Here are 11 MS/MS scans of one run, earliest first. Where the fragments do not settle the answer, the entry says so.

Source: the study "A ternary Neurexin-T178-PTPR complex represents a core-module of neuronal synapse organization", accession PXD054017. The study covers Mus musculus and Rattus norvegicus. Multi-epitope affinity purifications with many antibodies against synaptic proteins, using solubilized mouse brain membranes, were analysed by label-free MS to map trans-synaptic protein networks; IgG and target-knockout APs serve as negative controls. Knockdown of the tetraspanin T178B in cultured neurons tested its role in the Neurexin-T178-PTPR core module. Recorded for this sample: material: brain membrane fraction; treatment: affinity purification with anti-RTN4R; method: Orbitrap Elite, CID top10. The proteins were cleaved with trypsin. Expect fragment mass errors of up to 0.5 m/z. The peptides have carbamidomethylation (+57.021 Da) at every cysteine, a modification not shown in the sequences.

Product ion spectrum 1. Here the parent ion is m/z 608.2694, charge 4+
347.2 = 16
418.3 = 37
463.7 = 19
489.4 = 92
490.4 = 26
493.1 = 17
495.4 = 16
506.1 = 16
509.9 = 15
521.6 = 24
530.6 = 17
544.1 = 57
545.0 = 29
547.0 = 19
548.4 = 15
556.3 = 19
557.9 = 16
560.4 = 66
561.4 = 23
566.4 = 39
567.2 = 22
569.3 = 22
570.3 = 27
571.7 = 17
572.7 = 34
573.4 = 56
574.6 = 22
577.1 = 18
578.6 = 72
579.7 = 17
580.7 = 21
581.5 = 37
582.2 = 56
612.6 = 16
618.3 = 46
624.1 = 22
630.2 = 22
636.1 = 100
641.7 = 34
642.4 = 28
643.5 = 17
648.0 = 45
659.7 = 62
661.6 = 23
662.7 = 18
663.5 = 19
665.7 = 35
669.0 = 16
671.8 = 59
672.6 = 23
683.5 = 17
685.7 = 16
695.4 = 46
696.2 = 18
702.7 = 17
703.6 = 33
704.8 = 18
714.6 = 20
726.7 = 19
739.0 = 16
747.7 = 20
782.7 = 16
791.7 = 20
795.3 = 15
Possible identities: no confident match

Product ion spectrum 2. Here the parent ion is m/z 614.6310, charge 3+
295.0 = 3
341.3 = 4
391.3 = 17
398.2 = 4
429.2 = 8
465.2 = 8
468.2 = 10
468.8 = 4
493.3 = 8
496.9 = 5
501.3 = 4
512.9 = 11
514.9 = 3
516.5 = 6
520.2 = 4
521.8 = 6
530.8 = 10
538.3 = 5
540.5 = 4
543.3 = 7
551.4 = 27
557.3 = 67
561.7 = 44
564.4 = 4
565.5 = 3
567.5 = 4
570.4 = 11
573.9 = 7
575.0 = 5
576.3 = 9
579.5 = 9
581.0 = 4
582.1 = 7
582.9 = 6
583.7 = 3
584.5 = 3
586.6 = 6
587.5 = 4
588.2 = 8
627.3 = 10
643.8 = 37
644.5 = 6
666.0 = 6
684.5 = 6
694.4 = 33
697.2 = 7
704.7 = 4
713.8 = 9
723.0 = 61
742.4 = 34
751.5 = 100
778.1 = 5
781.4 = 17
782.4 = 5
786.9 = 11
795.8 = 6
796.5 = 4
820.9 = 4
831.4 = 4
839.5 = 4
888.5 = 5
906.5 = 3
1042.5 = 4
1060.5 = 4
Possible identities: not identified

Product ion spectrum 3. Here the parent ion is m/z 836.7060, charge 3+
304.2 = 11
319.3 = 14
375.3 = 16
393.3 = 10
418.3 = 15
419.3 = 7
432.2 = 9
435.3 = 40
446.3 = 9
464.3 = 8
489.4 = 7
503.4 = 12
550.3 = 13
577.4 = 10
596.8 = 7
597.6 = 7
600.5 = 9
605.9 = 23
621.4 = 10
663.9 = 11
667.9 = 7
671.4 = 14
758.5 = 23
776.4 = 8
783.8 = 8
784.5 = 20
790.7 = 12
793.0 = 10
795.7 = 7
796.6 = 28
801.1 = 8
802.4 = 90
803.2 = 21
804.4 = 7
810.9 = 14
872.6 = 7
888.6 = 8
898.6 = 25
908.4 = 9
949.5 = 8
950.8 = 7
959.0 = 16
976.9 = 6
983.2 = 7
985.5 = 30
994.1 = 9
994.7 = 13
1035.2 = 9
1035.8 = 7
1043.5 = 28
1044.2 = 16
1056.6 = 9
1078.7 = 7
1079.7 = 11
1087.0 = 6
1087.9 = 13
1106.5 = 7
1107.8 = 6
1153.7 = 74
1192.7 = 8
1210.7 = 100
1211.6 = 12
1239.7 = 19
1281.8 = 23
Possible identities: no confident match

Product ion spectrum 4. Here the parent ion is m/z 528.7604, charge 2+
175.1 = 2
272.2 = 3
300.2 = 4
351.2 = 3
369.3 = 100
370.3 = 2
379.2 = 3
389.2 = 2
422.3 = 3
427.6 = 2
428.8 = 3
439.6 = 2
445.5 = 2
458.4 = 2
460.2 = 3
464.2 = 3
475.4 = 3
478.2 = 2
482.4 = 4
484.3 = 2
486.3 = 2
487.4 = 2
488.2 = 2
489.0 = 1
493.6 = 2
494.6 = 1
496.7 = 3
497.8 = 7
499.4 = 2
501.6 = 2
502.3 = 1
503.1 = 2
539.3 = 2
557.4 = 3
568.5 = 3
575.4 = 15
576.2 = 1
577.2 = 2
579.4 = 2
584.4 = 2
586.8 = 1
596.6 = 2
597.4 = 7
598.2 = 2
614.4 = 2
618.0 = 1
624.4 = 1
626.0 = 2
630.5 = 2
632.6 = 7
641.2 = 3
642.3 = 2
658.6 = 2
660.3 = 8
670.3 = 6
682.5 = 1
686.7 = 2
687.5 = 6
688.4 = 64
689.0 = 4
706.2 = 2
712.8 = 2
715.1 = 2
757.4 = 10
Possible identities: no reliable match

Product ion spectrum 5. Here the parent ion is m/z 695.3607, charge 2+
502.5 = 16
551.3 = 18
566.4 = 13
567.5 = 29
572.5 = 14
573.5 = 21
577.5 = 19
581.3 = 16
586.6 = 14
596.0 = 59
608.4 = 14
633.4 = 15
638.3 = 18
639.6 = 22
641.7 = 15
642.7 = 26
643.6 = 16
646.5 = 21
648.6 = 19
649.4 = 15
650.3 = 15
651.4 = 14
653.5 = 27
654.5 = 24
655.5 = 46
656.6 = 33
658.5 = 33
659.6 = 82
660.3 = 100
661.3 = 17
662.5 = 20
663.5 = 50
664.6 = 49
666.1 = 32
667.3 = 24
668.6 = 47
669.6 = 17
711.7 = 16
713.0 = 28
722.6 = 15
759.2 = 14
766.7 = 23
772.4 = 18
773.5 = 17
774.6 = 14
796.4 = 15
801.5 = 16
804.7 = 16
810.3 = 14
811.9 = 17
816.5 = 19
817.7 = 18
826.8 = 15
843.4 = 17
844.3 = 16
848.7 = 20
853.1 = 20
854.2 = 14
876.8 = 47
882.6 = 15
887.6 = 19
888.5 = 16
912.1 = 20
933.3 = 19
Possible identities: not identified

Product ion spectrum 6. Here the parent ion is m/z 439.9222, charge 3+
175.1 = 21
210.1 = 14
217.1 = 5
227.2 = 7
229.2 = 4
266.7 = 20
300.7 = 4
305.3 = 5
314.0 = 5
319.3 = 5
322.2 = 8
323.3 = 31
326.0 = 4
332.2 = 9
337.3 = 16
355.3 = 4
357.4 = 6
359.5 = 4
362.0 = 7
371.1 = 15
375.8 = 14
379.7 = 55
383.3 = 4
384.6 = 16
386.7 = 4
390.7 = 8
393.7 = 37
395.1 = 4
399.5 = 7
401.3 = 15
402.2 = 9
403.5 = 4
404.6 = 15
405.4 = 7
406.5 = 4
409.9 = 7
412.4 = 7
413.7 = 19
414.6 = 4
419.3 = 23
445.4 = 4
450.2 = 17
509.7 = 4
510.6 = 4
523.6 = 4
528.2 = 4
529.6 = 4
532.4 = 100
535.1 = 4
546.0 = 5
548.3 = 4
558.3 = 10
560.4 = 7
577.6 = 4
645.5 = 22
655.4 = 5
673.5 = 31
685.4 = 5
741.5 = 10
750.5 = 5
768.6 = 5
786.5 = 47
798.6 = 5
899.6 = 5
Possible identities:
#1 SMISLLLTVNAR (prob. 0.85)
#2 something else (prob. 0.15)
Explained intensity: 63% | Order taken from the database: S1-I3, T8-A11
Fragment ions:
175.1 = 21 y1
210.1 = 14 ?
217.1 = 5 ?
227.2 = 7 ?
229.2 = 4 y2-17
266.7 = 20 b5^2+
300.7 = 4 ?
305.3 = 5 ?
314.0 = 5 ?
319.3 = 5 ?
322.2 = 8 ?
323.3 = 31 b6^2+
326.0 = 4 ?
332.2 = 9 b3
337.3 = 16 y6^2+
355.3 = 4 ?
357.4 = 6 ?
359.5 = 4 ?
362.0 = 7 ?
371.1 = 15 b7-18^2+
375.8 = 14 ?
379.7 = 55 b7^2+
383.3 = 4 ?
384.6 = 16 ?
386.7 = 4 ?
390.7 = 8 ?
393.7 = 37 y7^2+
395.1 = 4 ?
399.5 = 7 ?
401.3 = 15 b4-18
402.2 = 9 ?
403.5 = 4 ?
404.6 = 15 ?
405.4 = 7 ?
406.5 = 4 ?
409.9 = 7 ?
412.4 = 7 ?
413.7 = 19 ?
414.6 = 4 ?
419.3 = 23 b4
445.4 = 4 ?
450.2 = 17 y8^2+
509.7 = 4 ?
510.6 = 4 ?
523.6 = 4 ?
528.2 = 4 ?
529.6 = 4 ?
532.4 = 100 b5
535.1 = 4 ?
546.0 = 5 ?
548.3 = 4 ?
558.3 = 10 ?
560.4 = 7 y5
577.6 = 4 ?
645.5 = 22 b6
655.4 = 5 y6-18
673.5 = 31 y6
685.4 = 5 ?
741.5 = 10 ?
750.5 = 5 ?
768.6 = 5 ?
786.5 = 47 y7
798.6 = 5 ?
899.6 = 5 y8

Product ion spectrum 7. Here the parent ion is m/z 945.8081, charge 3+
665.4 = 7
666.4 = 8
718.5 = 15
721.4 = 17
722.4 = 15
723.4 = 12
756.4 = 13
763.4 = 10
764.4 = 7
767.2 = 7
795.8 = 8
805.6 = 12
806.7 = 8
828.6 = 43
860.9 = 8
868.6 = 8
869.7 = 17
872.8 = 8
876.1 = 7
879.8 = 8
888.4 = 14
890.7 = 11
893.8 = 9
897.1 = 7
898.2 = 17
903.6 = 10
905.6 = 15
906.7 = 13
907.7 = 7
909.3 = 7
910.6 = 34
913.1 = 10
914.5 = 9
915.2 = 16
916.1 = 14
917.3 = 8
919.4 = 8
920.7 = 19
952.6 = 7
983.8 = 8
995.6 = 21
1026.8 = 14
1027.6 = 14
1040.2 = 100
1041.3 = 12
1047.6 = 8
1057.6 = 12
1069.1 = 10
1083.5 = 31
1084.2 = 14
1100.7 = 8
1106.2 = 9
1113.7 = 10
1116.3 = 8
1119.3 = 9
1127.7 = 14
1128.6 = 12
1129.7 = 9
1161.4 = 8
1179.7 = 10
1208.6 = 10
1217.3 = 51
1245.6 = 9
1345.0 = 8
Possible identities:
#1 SIHLFIDSLLNEENPSKAYRCNSK (prob. 0.45)
#2 something else (prob. 0.55)
Fragment ions:
665.4 = 7 ?
666.4 = 8 ?
718.5 = 15 ?
721.4 = 17 ?
722.4 = 15 ?
723.4 = 12 ?
756.4 = 13 ?
763.4 = 10 ?
764.4 = 7 ?
767.2 = 7 ?
795.8 = 8 ?
805.6 = 12 ?
806.7 = 8 ?
828.6 = 43 ?
860.9 = 8 ?
868.6 = 8 ?
869.7 = 17 ?
872.8 = 8 ?
876.1 = 7 ?
879.8 = 8 ?
888.4 = 14 ?
890.7 = 11 ?
893.8 = 9 ?
897.1 = 7 ?
898.2 = 17 ?
903.6 = 10 ?
905.6 = 15 y15^2+ or b16^2+
906.7 = 13 ?
907.7 = 7 ?
909.3 = 7 ?
910.6 = 34 ?
913.1 = 10 ?
914.5 = 9 ?
915.2 = 16 ?
916.1 = 14 ?
917.3 = 8 ?
919.4 = 8 ?
920.7 = 19 ?
952.6 = 7 ?
983.8 = 8 ?
995.6 = 21 ?
1026.8 = 14 b9 or y8
1027.6 = 14 ?
1040.2 = 100 ?
1041.3 = 12 ?
1047.6 = 8 ?
1057.6 = 12 ?
1069.1 = 10 ?
1083.5 = 31 ?
1084.2 = 14 ?
1100.7 = 8 ?
1106.2 = 9 ?
1113.7 = 10 y9
1116.3 = 8 ?
1119.3 = 9 ?
1127.7 = 14 ?
1128.6 = 12 ?
1129.7 = 9 ?
1161.4 = 8 ?
1179.7 = 10 ?
1208.6 = 10 ?
1217.3 = 51 ?
1245.6 = 9 ?
1345.0 = 8 ?

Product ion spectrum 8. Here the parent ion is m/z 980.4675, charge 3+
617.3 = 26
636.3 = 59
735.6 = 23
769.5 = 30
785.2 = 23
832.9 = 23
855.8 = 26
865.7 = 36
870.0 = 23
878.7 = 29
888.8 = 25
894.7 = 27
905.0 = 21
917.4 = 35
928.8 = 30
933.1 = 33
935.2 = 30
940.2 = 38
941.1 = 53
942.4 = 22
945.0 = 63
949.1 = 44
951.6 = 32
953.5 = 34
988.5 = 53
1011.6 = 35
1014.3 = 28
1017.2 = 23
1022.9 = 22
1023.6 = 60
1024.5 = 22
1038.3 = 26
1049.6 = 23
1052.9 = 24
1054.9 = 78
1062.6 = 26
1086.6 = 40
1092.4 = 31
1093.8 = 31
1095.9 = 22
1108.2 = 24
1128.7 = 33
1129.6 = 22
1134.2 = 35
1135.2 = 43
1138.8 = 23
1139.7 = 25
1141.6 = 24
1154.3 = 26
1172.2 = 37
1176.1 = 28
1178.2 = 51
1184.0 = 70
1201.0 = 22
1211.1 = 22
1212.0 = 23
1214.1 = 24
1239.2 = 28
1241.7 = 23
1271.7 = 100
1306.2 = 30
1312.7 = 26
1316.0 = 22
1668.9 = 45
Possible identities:
#1 AAWEDPVEWVRDTLPWPSAQQDQSK (prob. 0.70)
#2 something else (prob. 0.30)
Fragment ions:
617.3 = 26 ?
636.3 = 59 y11^2+
735.6 = 23 ?
769.5 = 30 b7 or b13-18^2+
785.2 = 23 ?
832.9 = 23 ?
855.8 = 26 ?
865.7 = 36 ?
870.0 = 23 ?
878.7 = 29 ?
888.8 = 25 ?
894.7 = 27 ?
905.0 = 21 ?
917.4 = 35 ?
928.8 = 30 y16^2+
933.1 = 33 ?
935.2 = 30 ?
940.2 = 38 ?
941.1 = 53 ?
942.4 = 22 ?
945.0 = 63 ?
949.1 = 44 ?
951.6 = 32 ?
953.5 = 34 ?
988.5 = 53 y9
1011.6 = 35 ?
1014.3 = 28 ?
1017.2 = 23 ?
1022.9 = 22 ?
1023.6 = 60 ?
1024.5 = 22 ?
1038.3 = 26 ?
1049.6 = 23 ?
1052.9 = 24 ?
1054.9 = 78 ?
1062.6 = 26 ?
1086.6 = 40 ?
1092.4 = 31 ?
1093.8 = 31 ?
1095.9 = 22 ?
1108.2 = 24 ?
1128.7 = 33 ?
1129.6 = 22 ?
1134.2 = 35 ?
1135.2 = 43 ?
1138.8 = 23 ?
1139.7 = 25 ?
1141.6 = 24 ?
1154.3 = 26 ?
1172.2 = 37 ?
1176.1 = 28 ?
1178.2 = 51 ?
1184.0 = 70 y20^2+
1201.0 = 22 ?
1211.1 = 22 ?
1212.0 = 23 ?
1214.1 = 24 ?
1239.2 = 28 ?
1241.7 = 23 y21^2+
1271.7 = 100 y11
1306.2 = 30 y22^2+
1312.7 = 26 ?
1316.0 = 22 ?
1668.9 = 45 b14

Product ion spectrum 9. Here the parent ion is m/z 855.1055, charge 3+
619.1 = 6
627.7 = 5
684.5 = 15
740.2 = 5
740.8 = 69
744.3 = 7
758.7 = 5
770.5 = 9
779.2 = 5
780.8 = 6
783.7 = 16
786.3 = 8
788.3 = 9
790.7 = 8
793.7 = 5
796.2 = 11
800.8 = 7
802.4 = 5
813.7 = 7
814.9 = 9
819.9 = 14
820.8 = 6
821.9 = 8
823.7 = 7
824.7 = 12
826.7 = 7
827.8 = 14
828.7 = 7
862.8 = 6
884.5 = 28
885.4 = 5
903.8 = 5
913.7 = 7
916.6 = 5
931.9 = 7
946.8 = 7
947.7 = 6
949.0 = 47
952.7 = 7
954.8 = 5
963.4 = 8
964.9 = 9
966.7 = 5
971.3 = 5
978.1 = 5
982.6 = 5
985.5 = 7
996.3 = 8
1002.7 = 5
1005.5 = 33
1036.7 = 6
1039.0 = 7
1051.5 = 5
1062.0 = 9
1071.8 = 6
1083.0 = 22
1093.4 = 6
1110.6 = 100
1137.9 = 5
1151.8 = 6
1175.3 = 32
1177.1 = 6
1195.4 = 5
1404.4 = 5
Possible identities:
#1 DVEPLLEIDGDIRNFEVFLSSR (prob. 0.99)
Explained intensity: 54% | Order taken from the database: D1-V2, G10-D11, I12-V17, L19-S20, S21-R22
Fragment ions:
619.1 = 6 ?
627.7 = 5 ?
684.5 = 15 y11^2+
740.2 = 5 ?
740.8 = 69 y19^3+
744.3 = 7 ?
758.7 = 5 ?
770.5 = 9 y13^2+
779.2 = 5 ?
780.8 = 6 ?
783.7 = 16 y20^3+
786.3 = 8 ?
788.3 = 9 ?
790.7 = 8 ?
793.7 = 5 ?
796.2 = 11 b7
800.8 = 7 ?
802.4 = 5 ?
813.7 = 7 ?
814.9 = 9 ?
819.9 = 14 ?
820.8 = 6 ?
821.9 = 8 ?
823.7 = 7 ?
824.7 = 12 ?
826.7 = 7 ?
827.8 = 14 y14^2+
828.7 = 7 ?
862.8 = 6 ?
884.5 = 28 y15^2+
885.4 = 5 ?
903.8 = 5 ?
913.7 = 7 ?
916.6 = 5 ?
931.9 = 7 ?
946.8 = 7 ?
947.7 = 6 ?
949.0 = 47 y16^2+
952.7 = 7 ?
954.8 = 5 ?
963.4 = 8 ?
964.9 = 9 ?
966.7 = 5 ?
971.3 = 5 ?
978.1 = 5 b17^2+
982.6 = 5 ?
985.5 = 7 ?
996.3 = 8 ?
1002.7 = 5 ?
1005.5 = 33 y17^2+
1036.7 = 6 ?
1039.0 = 7 ?
1051.5 = 5 b18^2+
1062.0 = 9 y18^2+
1071.8 = 6 ?
1083.0 = 22 ?
1093.4 = 6 ?
1110.6 = 100 y19^2+
1137.9 = 5 ?
1151.8 = 6 b20^2+
1175.3 = 32 y20^2+
1177.1 = 6 ?
1195.4 = 5 ?
1404.4 = 5 ?

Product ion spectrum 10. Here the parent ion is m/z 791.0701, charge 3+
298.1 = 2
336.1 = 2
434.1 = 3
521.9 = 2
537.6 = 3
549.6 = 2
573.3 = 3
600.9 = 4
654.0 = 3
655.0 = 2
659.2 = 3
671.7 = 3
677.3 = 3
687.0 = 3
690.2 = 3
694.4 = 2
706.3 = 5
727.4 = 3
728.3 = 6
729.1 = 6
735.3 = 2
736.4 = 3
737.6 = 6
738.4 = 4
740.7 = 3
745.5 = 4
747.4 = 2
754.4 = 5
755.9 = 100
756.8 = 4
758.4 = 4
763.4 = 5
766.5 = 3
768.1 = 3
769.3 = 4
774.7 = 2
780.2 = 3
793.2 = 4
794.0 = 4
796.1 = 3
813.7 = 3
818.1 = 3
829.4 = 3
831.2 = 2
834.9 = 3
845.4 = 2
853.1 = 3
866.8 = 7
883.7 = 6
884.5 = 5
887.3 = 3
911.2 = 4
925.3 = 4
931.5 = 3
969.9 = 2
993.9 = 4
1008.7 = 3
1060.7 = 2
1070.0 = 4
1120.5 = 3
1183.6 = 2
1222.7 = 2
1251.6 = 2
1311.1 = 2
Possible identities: no peptide assigned

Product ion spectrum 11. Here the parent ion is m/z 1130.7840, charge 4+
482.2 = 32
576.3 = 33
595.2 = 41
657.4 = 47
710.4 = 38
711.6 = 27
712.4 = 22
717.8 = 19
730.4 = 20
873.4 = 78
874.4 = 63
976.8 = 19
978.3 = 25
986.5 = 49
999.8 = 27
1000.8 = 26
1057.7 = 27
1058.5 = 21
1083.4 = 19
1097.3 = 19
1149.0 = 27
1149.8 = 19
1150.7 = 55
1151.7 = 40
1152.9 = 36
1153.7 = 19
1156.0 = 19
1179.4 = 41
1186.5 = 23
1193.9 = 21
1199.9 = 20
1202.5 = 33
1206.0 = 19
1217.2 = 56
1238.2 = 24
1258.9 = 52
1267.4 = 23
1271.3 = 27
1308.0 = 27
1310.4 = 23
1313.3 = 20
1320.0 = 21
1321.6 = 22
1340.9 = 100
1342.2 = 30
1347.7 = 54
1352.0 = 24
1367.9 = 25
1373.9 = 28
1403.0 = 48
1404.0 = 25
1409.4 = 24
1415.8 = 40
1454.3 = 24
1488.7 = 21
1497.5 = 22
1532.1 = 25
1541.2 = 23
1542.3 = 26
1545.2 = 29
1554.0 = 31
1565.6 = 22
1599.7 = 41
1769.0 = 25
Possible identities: no peptide assigned